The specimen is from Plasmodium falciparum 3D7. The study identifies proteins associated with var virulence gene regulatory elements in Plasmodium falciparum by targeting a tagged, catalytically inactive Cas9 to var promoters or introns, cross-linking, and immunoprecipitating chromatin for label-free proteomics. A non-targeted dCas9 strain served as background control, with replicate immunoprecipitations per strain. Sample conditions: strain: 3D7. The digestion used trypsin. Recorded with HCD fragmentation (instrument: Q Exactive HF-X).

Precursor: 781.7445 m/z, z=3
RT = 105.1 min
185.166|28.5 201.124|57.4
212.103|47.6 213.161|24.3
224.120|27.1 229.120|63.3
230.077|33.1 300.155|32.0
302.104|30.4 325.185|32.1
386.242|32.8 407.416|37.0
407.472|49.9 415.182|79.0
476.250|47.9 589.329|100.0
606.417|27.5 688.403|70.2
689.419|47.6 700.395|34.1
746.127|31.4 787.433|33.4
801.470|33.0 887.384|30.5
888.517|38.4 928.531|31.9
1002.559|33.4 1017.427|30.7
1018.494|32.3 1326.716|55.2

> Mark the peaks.
476.250 (y(4)); 589.329 (y(5) +L); 688.403 (y(6) +V); 801.470 (y(7) +L); 888.517 (y(8) +S); 1002.559 (y(9) +N); 1326.716 (y(12) +PNL); 229.120 (b(2) +ID); 300.155 (b(3) +A); 415.182 (b(4) +D); 887.384 (b(8)-NH3); 201.124 (a(2)); 185.166 (int(LV-CO)); 212.103 (int(PN)); 213.161 (int(LV)); 230.077 (int(DN)); 325.185 (int(NLP))

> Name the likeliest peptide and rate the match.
{"IDADIFDNLPNLNSLVLTNNK": 0.99}

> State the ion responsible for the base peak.
Assignment for m/z 589.329: y(5), i.e. the last 5 residues (LTNNK), charge 1+.